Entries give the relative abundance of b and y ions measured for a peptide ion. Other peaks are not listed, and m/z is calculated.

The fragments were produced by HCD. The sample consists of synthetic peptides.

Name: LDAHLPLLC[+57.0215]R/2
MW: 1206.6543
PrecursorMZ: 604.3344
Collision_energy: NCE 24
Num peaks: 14
175.119 20 y1
229.118 30 b2
335.150 20 y2
437.214 220 b4
448.234 20 y3
454.760 200 y7 2+
490.279 509 y8 2+
547.792 80 y9 2+
550.298 480 b5
658.370 999 y5
771.455 260 y6
873.519 10 b8
908.513 30 y7
979.551 10 y8

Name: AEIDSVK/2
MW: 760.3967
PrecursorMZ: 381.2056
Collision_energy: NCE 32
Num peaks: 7
147.113 583 y1
201.087 511 b2
246.181 226 y2
333.213 523 y3
448.240 559 y4
561.324 999 y5
690.367 297 y6

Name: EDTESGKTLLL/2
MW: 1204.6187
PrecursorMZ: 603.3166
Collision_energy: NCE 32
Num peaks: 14
132.102 999 y1
245.077 649 b2
245.186 809 y2
346.124 200 b3
475.167 70 b4
562.199 60 b5
587.413 80 y5
644.434 430 y6
731.466 999 y7
747.316 130 b7
848.363 380 b8
860.509 310 y8
1074.531 210 b10
1076.583 60 y10

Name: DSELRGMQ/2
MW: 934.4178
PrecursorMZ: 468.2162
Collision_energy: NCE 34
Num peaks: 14
147.076 999 y1
203.066 290 b2
278.117 40 y2
301.151 10 b5 2+
329.661 10 b6 2+
332.109 80 b3
335.138 30 y3
491.239 400 y4
601.294 90 b5
604.324 979 y5
658.315 130 b6
733.366 719 y6
789.356 220 b7
820.398 60 y7

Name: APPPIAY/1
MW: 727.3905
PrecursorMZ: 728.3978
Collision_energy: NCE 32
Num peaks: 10
169.097 210 b2
182.081 30 y1
253.118 30 y2
266.150 130 b3
363.203 30 b4
463.255 130 y4
476.287 110 b5
547.324 90 b6
560.308 999 y5
657.361 290 y6

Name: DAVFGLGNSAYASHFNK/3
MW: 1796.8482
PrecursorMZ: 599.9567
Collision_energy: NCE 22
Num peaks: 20
147.113 10 y1
187.071 250 b2
261.156 10 y2
286.140 290 b3
408.224 20 y3
433.208 40 b4
490.230 20 b5
545.283 10 y4
569.767 20 y10 2+
598.278 180 y11 2+
603.314 20 b6
632.315 20 y5
654.820 100 y12 2+
683.331 579 y13 2+
703.352 40 y6
756.865 999 y14 2+
806.399 140 y15 2+
866.416 40 y7
937.453 20 y8
1024.485 20 y9